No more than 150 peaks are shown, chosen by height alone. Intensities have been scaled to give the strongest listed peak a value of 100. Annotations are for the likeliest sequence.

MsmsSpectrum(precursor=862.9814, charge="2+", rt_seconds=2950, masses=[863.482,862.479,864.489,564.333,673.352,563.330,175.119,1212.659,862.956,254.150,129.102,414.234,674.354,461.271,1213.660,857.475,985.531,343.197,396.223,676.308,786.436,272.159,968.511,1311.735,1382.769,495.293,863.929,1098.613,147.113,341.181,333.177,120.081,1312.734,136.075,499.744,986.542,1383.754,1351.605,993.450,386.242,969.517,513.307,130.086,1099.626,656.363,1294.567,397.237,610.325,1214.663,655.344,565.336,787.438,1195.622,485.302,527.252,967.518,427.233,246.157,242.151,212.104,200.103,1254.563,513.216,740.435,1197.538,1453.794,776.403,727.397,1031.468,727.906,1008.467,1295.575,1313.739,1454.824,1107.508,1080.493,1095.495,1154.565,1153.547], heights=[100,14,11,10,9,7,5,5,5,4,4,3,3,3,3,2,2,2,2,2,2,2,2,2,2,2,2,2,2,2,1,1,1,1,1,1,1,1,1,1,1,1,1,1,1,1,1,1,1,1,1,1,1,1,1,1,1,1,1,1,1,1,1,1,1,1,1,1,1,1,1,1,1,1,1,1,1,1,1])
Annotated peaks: 147.113 = y1 +K, 333.177 = y3 +GE, 461.271 = y4 +K, 673.352 = y6 +PD, 786.436 = y7 +L, 857.475 = y8 +A, 985.531 = y9 +Q, 1098.613 = y10 +I, 1212.659 = y11 +N, 1311.735 = y12 +V, 656.363 = y12^2, 1382.769 = y13 +A, 1453.794 = y14 +A, 727.397 = y14^2, 272.159 = b3 +GTL, 343.197 = b4 +A, 414.234 = b5 +A, 513.307 = b6 +V, 740.435 = b8 +NI, 129.102 = y1-H2O, 130.086 = y1-NH3, 655.344 = y6-H2O, 967.518 = y9-H2O, 968.511 = y9-NH3, 1195.622 = y11-NH3, 254.150 = b3-H2O, 396.223 = b5-H2O, 495.293 = b6-H2O, 610.325 = b7-NH3, 386.242 = a5, 200.103 = internal QA, 242.151 = internal IQ, 341.181 = internal PDK, 427.233 = internal NIQA, 674.354 = y6 13C, 787.438 = y7 13C, 969.517 = y9-NH3 13C, 986.542 = y9 13C, 1213.660 = y11 13C, 1214.663 = y11 13C2, 1312.734 = y12 13C, 1313.739 = y12 13C2
Putative peptide: GTLAAVNIQALPDKGEK 0.99
Chemical formula: C75H129N21O25; Calculated monoisotopic mass: 1723.9468 Da; Error: +0.8 ppm; Matched intensity: 30%; Bonds covered: 12 of 16; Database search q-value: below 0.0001; From protein: Transcription termination factor 2 (Ttf2, Q5NC05); Location: 402-418; Organism: Mus musculus; Precursor neutral mass: 1723.948 Da; Order taken from the database: G1-L3, P12-D13, G15-E16

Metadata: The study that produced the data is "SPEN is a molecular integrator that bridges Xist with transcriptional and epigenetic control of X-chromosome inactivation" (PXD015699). Source species: Mus musculus. Sample conditions: material: nuclear extract; extract: GFP-trap immunoprecipitate. Protein digestion was performed with trypsin. Spectra were acquired by HCD fragmentation; the instrument was Q Exactive HF-X.